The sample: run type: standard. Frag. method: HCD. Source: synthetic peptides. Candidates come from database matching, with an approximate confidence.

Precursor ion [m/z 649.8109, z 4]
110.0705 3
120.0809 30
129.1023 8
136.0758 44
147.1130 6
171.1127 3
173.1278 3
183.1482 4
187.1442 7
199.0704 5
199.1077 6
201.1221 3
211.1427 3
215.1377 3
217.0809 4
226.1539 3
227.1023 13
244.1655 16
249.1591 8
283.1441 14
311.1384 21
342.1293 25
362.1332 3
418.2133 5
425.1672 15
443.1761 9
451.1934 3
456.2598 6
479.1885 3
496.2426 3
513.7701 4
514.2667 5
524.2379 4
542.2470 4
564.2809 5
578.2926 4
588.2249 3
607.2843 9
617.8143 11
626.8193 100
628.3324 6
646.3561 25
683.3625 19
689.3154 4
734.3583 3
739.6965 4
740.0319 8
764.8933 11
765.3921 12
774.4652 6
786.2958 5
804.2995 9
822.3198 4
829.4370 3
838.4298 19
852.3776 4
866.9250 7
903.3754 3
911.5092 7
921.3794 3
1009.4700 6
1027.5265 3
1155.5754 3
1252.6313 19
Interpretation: ESYPEDTVFYIPEDHKPGTFPK
ID confidence: 99%
Calculated monoisotopic mass: 2595.2169 Da
Bond coverage: 13 of 21
Precursor neutral mass: 2595.214 Da
Fragment matches: {"110.0705": "Imm-H", "120.0809": "Imm-F", "129.1023": "y1-H2O", "136.0758": "Imm-Y", "147.1130": "y1", "173.1278": "int TV-CO", "183.1482": "int IP-CO", "199.0704": "b2-H2O", "199.1077": "int PE-CO", "201.1221": "int TV", "211.1427": "int IP", "217.0809": "b2", "226.1539": "y2-H2O", "227.1023": "int PE", "244.1655": "y2", "283.1441": "int FY-CO", "311.1384": "int FY", "342.1293": "int PED", "362.1332": "b3-H2O", "418.2133": "y11(3+)", "443.1761": "int PEDT", "456.2598": "y8(2+)", "479.1885": "int PEDH", "513.7701": "y9(2+)", "542.2470": "int PEDTV", "578.2926": "y10(2+)", "588.2249": "b5-H2O", "607.2843": "int PEDHK", "617.8143": "y11-H2O(2+)", "626.8193": "y11(2+)", "646.3561": "y6", "683.3625": "y12(2+)", "689.3154": "int PEDTVF", "739.6965": "y19(3+)", "740.0319": "y19(3+) M+1", "764.8933": "y13(2+)", "765.3921": "y13(2+) M+1", "804.2995": "b7-H2O", "822.3198": "b7", "829.4370": "y14-H2O(2+)", "838.4298": "y14(2+)", "903.3754": "b8-H2O", "911.5092": "y8", "921.3794": "b8", "1155.5754": "y10", "1252.6313": "y11"}